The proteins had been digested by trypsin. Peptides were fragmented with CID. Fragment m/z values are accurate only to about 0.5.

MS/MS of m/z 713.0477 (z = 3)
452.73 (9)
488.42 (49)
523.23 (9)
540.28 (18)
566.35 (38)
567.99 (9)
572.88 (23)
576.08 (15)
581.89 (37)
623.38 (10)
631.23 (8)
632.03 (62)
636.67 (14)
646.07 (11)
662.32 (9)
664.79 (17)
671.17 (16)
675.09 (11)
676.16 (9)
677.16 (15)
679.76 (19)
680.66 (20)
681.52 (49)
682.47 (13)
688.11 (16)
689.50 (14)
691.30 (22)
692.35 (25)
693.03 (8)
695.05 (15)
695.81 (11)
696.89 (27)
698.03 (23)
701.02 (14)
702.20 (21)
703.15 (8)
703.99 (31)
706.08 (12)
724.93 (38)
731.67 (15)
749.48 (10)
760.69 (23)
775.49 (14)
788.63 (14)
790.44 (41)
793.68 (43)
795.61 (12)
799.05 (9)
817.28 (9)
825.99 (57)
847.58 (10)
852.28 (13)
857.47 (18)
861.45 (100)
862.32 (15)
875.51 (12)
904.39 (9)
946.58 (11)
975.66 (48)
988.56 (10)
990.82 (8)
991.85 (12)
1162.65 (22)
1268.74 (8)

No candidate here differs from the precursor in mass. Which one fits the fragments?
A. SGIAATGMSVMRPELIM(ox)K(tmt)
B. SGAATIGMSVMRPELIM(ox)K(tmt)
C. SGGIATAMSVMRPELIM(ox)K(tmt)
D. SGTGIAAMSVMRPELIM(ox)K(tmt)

Option D. Number of matched b and y ions: 15 for A, 15 for B, 16 for C and 18 for D.

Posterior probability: 0.99
Marked peaks:
- y6 2+, 488.42
- y2, 523.23
- b7-H2O, 540.28
- y7 2+, 566.35
- b12 2+, 581.89
- y9 2+, 681.52
- b8, 689.50
- b14 2+, 695.05
- y10 2+, 724.93
- y4, 749.48
- y11 2+, 790.44
- y12 2+, 825.99
- y13 2+, 861.45
- b10, 875.51
- y15 2+, 946.58
- y6, 975.66
- b12, 1162.65